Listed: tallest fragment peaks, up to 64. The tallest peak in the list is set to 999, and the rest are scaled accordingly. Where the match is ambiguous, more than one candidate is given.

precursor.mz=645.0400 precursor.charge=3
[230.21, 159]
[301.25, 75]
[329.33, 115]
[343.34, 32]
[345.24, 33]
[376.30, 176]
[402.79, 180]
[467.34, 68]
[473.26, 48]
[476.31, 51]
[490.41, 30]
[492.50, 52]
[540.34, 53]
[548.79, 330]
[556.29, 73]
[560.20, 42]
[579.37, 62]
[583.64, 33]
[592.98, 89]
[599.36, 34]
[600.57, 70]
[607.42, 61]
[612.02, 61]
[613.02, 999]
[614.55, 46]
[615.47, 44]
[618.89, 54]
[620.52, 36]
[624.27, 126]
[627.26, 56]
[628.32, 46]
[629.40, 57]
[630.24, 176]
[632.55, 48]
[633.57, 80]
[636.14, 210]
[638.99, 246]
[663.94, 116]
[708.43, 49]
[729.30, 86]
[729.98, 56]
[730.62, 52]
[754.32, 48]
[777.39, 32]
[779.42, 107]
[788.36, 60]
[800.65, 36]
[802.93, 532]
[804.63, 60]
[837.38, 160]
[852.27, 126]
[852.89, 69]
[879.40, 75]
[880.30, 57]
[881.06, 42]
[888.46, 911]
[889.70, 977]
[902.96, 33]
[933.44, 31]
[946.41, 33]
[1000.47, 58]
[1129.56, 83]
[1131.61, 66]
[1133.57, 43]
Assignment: [TMT6plex]-VFMTEYEAK[TMT6plex]K[TMT6plex] (near certain, 99%)
Chemical formula: C81[13C]12H148N15[15N]3O23S; Theoretical neutral mass: 1932.0999 Da; Share of listed intensity explained: 43%; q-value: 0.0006; Protein match: Acetyl-CoA synthetase (PAPYR_1269, A0ABQ8UX06); Protein's organism: Paratrimastix pyriformis
Labelled peaks: [(376.30, "y1 +K[TMT6plex]"), (804.63, "y3 +AK[TMT6plex]"), (402.79, "y3 2+"), (548.79, "y5 2+ +YE"), (613.02, "y6 2+ +E"), (663.94, "y7 2+ +T"), (729.30, "y8 2+ +M"), (802.93, "y9 2+ +F"), (329.33, "b1 +[TMT6plex]-V"), (476.31, "b2 +F"), (607.42, "b3 +M"), (708.43, "b4 +T"), (837.38, "b5 +E"), (1000.47, "b6 +Y"), (1129.56, "b7 +E"), (779.42, "b9 2+ +AK[TMT6plex]"), (301.25, "a1"), (579.37, "a3"), (638.99, "prec-H2O 3+")]

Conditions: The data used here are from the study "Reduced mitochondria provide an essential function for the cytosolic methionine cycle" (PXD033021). The biological material was derived from Paratrimastix pyriformis. Proteins were subjected to digestion with trypsin. Acquired on Orbitrap Fusion with CID. Fragments were measured at unit resolution, so match them within 0.5 m/z.